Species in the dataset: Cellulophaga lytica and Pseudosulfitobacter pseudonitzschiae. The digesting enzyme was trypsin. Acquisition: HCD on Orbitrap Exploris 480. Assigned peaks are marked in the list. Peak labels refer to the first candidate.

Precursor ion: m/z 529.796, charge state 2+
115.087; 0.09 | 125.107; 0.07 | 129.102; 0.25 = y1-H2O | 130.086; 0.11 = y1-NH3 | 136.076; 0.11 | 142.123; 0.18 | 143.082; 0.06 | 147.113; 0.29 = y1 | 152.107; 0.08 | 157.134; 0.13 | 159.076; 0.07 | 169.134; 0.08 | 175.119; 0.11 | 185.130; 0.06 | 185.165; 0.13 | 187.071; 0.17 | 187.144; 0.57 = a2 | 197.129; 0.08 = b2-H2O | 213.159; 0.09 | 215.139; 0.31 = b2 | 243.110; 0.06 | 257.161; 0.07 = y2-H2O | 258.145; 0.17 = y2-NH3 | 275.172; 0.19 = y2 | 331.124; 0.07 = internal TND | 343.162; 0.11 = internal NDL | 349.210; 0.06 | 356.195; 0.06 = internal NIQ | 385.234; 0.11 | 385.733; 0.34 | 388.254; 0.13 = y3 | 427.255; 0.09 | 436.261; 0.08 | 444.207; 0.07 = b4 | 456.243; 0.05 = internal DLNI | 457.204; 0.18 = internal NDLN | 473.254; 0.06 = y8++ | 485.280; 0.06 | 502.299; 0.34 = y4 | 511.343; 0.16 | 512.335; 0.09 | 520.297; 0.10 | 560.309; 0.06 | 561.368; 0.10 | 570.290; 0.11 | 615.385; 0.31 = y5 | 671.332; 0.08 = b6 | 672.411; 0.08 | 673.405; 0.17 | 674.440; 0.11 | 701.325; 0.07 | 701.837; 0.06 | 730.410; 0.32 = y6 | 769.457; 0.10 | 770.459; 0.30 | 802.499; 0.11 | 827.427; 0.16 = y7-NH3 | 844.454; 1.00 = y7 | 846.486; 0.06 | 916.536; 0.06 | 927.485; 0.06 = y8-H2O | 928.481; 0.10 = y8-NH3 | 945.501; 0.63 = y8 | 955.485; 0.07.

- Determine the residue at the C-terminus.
  Lysine (K)

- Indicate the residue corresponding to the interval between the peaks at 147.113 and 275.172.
  Measured gap 128.059 versus residue mass 128.059: a match to glutamine (Q).

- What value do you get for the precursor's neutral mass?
  Applying (m/z − 1.00728) × 2 yields 1057.577 Da.

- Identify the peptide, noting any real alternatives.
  {"LTNDLNIQK": "99%"}

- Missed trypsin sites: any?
  No missed cleavages.

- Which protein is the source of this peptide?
  Chaperone protein HtpG (Celly_0492, F0R9Z8, Cellulophaga lytica), residues 288 to 296.

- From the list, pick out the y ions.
  y1, y2, y3, y4, y5, y6, y7 and y8.

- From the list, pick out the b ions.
  b2, b4 and b6.